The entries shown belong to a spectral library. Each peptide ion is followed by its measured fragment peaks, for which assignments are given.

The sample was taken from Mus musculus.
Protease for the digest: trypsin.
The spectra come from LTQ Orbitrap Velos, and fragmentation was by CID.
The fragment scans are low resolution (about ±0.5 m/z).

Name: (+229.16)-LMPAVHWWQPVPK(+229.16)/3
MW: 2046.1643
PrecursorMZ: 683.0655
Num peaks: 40
439.75 51 b6^2
440.52 9
473.30 54 y2
474.24 16
518.98 10
526.38 8
532.90 78 b7^2
533.79 6
539.42 8
561.85 6
604.06 7
611.87 17
618.91 7
625.30 33
625.94 70 b8^2
627.16 13
634.42 21
642.44 8 b4
654.03 6 y8^2
656.66 6
668.64 10
669.45 100 y4
670.44 19 y4 isotope
671.43 6
674.30 9
690.00 17 b9^2
738.40 5 b10^2
741.45 31 b5
742.41 10 b5 isotope
774.01 5
779.45 7
780.46 21 y5-NH3
785.45 5
787.95 29
797.46 13 y5
878.50 28 b6
879.45 9 b6 isotope
983.49 23 y6
984.50 7 y6 isotope
1169.58 6 y7
ID confidence: secure, 99%

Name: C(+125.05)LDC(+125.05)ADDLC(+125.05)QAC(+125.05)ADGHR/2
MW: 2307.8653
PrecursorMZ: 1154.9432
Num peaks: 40
369.28 52 y3
457.21 44 b3
686.03 32
756.22 25 b5
783.38 53 y6
784.27 32 y6 isotope
854.26 62 y7
855.39 38 y7 isotope
871.28 25 b6
927.38 60
965.33 27 y8-NH3
982.43 47 y8
983.39 32 y8 isotope
986.31 34 b7
987.32 29
1006.55 26
1053.86 39
1099.36 32 b8
1100.50 37
1113.92 26
1115.33 32
1119.46 29
1124.18 26
1132.40 36
1133.09 41
1134.07 23
1168.12 40
1193.66 47
1210.35 100 y9
1211.37 60 y9 isotope
1237.33 26
1281.99 38
1323.40 61 y10
1324.42 87
1438.40 67 y11
1439.48 67 y11 isotope
1527.49 48
1537.08 24
1554.61 33
1625.51 25
ID confidence: secure, 99%